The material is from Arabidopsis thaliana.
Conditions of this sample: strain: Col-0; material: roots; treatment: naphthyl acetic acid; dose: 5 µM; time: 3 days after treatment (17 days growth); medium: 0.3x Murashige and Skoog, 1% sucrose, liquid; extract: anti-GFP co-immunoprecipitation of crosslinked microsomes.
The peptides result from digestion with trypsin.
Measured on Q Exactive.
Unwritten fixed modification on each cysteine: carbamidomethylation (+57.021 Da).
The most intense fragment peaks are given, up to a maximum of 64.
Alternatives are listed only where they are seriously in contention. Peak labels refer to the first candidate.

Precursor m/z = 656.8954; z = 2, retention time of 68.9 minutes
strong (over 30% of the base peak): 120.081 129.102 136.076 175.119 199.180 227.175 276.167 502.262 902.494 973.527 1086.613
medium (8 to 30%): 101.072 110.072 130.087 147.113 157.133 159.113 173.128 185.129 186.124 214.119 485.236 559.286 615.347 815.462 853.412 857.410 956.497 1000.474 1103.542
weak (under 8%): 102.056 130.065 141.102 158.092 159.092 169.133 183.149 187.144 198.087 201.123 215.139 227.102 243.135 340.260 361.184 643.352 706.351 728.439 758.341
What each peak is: 102.056 -> imm E, 157.133 -> LA-CO internal, 158.092 -> y1-NH3, 173.128 -> SL-CO internal, 175.119 -> y1, 185.129 -> LA internal, 199.180 -> a2, 201.123 -> SL internal, 227.102 -> PE internal, 227.175 -> b2, 276.167 -> y2, 340.260 -> b3, 485.236 -> y4-NH3, 502.262 -> y4, 615.347 -> y5, 815.462 -> y7, 902.494 -> y8, 956.497 -> y9-NH3, 973.527 -> y9, 1086.613 -> y10
Match: IILASSLIPETR, 0.99
Modified residues: none
Mass error: +0.0 ppm
Share of listed intensity explained: 62%
Bond coverage: 8 of 11
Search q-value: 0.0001
Neutral mass: 1311.776 Da
Stretches of unproven order: S6-L7, P9-E10